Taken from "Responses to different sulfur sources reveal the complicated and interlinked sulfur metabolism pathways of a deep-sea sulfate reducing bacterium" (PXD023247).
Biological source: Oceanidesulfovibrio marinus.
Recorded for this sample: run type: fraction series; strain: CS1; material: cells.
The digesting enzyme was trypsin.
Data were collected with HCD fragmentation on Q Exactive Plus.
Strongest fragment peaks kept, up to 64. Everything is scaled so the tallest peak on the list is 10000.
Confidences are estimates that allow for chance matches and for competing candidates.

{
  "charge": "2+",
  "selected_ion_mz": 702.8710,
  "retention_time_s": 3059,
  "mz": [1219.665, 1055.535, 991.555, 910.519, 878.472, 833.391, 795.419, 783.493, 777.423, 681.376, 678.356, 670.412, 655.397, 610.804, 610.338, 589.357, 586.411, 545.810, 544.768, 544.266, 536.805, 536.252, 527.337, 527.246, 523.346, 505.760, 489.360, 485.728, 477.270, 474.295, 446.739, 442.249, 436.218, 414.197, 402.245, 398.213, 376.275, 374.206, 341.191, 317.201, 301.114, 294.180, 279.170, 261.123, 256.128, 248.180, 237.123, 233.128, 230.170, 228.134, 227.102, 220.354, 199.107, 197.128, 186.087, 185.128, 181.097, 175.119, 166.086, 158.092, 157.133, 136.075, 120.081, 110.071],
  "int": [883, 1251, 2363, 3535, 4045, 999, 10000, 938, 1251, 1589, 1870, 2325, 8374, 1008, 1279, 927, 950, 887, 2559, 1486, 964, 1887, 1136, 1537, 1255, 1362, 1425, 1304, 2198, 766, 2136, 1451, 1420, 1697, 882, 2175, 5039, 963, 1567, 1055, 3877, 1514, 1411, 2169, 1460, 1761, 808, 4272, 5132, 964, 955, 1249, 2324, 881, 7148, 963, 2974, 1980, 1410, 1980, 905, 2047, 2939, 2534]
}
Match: NADLITVFEAVGR
Reliability: 90%
Mods: none | Molecular formula: C62H101N17O20 | Precursor mass error: -9.6 ppm | Intensity explained: 25% | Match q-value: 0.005 | Organism: Oceanidesulfovibrio marinus | Measured neutral mass: 1403.727 Da | Residues the ladder does not order: N1-A2, F8-E9, A10-G12
Peaks accounted for: [(120.08, "imm. F"), (158.09, "a2+"), (175.12, "y1+"), (186.09, "b2+"), (228.13, "int AVG"), (301.11, "b3+"), (402.25, "y4+"), (414.20, "b4+"), (610.34, "y11++"), (678.36, "y6+"), (777.42, "y7+"), (878.47, "y8+"), (991.56, "y9+"), (1219.67, "y11+")]